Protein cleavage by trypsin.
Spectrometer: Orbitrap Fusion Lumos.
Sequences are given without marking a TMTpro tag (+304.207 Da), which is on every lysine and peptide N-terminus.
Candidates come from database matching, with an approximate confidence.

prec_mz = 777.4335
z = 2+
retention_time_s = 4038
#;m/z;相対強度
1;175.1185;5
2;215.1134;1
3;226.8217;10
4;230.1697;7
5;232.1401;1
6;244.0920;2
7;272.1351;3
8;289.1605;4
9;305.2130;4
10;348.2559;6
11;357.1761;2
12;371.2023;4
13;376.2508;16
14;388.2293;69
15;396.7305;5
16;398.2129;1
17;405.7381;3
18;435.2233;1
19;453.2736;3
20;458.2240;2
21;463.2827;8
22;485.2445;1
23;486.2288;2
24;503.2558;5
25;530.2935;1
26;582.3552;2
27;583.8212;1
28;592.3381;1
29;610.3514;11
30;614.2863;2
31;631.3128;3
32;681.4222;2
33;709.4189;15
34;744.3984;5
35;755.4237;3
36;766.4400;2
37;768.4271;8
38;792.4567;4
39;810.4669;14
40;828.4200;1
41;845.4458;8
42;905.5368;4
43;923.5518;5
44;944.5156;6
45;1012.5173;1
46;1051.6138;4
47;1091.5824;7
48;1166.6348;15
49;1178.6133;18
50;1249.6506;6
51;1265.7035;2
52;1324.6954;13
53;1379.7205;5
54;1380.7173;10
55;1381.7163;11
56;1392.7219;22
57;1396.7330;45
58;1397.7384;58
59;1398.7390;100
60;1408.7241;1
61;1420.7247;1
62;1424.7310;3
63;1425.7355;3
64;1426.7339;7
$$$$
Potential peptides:
1. ASFVTLQDVGGR (0.99)
Modified residues: only the fixed ones | Molecular formula: C62[13C]7H113N17[15N]2O21 | Calculated mass: 1552.8534 Da | Bond coverage: 11 of 11
Fragment matches:
- y1+, 175.1185
- y2-NH3+, 215.1134
- y2+, 232.1401
- QD internal, 244.0920
- y3-NH3+, 272.1351
- y3+, 289.1605
- tag ion, 305.2130
- a1+, 348.2559
- LQD internal, 357.1761
- y4-NH3+, 371.2023
- b1+, 376.2508
- y4+, 388.2293
- SFVT internal, 435.2233
- TLQD internal, 458.2240
- b2+, 463.2827
- y5-H2O+, 485.2445
- y5-NH3+, 486.2288
- y5+, 503.2558
- a3+, 582.3552
- b3-H2O+, 592.3381
- b3+, 610.3514
- y6-NH3+, 614.2863
- y6+, 631.3128
- a4+, 681.4222
- b4+, 709.4189
- y7+, 744.3984
- precursor-H2O++, 768.4271
- b5-H2O+, 792.4567
- b5+, 810.4669
- y8-NH3+, 828.4200
- y8+, 845.4458
- b6-H2O+, 905.5368
- b6+, 923.5518
- y9+, 944.5156
- b7+, 1051.6138
- y10+, 1091.5824
- b8+, 1166.6348
- y11+, 1178.6133
- b9+, 1265.7035